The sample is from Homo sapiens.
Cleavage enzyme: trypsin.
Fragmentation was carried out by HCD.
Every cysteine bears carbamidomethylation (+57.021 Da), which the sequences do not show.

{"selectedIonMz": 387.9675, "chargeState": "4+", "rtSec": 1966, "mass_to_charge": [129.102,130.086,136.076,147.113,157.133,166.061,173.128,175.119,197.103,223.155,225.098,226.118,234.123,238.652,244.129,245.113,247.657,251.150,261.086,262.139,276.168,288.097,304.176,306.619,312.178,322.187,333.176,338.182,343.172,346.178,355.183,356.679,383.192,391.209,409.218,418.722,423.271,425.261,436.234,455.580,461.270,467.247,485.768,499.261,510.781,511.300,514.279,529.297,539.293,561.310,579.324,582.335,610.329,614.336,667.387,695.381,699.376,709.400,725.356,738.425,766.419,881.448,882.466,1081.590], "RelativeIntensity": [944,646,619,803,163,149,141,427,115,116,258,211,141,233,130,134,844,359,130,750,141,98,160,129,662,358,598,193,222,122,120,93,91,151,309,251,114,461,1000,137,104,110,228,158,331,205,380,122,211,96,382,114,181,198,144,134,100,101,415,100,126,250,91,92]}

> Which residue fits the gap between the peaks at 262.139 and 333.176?
The separation is 71.037, consistent with alanine (A) at residue mass 71.037.

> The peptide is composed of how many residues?
15 residues in total.

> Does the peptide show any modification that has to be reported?
Negative.

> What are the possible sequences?
ALHSLGVGREPVADK 99%

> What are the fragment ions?
129.10 is y1-18, 130.09 is y1-17, 147.11 is y1, 157.13 is a2, 197.10 is int(HS-28), 223.16 is int(LH-28), 225.10 is int(HS), 244.13 is y2-18, 245.11 is y2-17, 251.15 is int(LH), 262.14 is y2, 304.18 is b3-18, 322.19 is b3, 333.18 is y3, 338.18 is int(LHS), 343.17 is int(GRE), 383.19 is int(PVAD), 391.21 is b4-18, 409.22 is b4, 436.23 is y8^2, 455.58 is y13^3, 485.77 is y9^2, 510.78 is b10^2, 514.28 is y10^2, 529.30 is y5, 561.31 is b6-18, 579.32 is b6, 614.34 is y12^2

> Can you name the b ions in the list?
b3, b4, b6 and b10.

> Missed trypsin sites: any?
1, C-terminal to R9.

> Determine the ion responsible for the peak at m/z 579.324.
m/z 579.324 is identified as b6, representing the first 6 residues (ALHSLG), charge 1+.